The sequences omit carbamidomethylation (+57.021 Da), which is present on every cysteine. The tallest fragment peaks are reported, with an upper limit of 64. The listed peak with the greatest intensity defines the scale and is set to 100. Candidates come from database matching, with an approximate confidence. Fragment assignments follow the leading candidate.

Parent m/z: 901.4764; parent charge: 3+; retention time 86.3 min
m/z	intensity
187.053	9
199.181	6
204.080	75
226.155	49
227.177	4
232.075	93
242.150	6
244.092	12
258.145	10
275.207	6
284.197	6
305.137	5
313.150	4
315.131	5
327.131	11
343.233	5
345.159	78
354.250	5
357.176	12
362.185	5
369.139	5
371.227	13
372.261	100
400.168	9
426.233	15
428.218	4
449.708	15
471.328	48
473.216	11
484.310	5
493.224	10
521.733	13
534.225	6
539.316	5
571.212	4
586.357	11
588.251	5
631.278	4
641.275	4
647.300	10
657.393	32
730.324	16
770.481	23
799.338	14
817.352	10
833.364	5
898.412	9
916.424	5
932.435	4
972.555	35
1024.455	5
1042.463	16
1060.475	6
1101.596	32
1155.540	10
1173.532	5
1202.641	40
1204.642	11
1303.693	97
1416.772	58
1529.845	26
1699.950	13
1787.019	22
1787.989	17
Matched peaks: [(199.181, "internal LL-CO"), (204.080, "a2"), (226.155, "internal PK"), (227.177, "internal LL"), (232.075, "b2"), (242.150, "internal LQ"), (244.092, "internal QD"), (258.145, "internal ASV"), (275.207, "y2"), (284.197, "internal GLL"), (315.131, "internal QDA"), (345.159, "b3"), (354.250, "y3-H2O"), (357.176, "internal LQD"), (371.227, "internal SGLL"), (372.261, "y3"), (428.218, "internal ALQD"), (471.328, "y4"), (473.216, "b4"), (571.212, "b5-NH3"), (586.357, "y5"), (588.251, "b5"), (641.275, "b6-H2O"), (657.393, "y6"), (730.324, "b7"), (770.481, "y7"), (799.338, "b8-H2O"), (817.352, "b8"), (898.412, "b9-H2O"), (916.424, "b9"), (972.555, "y9"), (1042.463, "b11-H2O"), (1060.475, "b11"), (1101.596, "y10"), (1155.540, "b12-H2O"), (1202.641, "y11"), (1303.693, "y12"), (1416.772, "y13"), (1529.845, "y14"), (1699.950, "y16"), (1787.019, "y17")]
Plausible peptides:
1) CALQDAASVSGLLITTEAMIADVPKK (prob. 0.99)
Theoretical neutral mass: 2701.4030 Da; Error: +1.6 ppm; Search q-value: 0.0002; Measured neutral mass: 2701.407 Da

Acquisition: Species: Hyphomicrobium sp. MC8b. Sample conditions: strain: MC8b; material: cells; medium: mineral minimal medium; time: exponential phase; genome: PRJEB40967. Digested with trypsin. The data come from Q Exactive HF.